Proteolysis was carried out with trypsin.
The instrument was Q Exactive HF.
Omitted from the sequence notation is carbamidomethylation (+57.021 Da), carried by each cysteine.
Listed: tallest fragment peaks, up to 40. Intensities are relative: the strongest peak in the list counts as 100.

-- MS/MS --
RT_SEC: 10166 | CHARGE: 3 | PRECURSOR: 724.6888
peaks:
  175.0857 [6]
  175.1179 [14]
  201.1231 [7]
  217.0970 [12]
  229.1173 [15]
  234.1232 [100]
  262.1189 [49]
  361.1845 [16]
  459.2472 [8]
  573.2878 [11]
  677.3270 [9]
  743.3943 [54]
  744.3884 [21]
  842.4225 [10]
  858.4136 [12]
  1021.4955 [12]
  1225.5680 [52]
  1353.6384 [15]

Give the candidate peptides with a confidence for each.
NFVELSEKGFYDGLNFHR - 0.99

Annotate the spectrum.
{"234.12": "a2", "743.39": "y6", "1225.57": "y10", "262.12": "b2", "361.18": "b3", "229.12": "int. VE", "175.12": "y1", "858.41": "y7", "1021.50": "y8", "573.29": "y4", "677.33": "y11++", "459.25": "y3", "201.12": "int. LS"}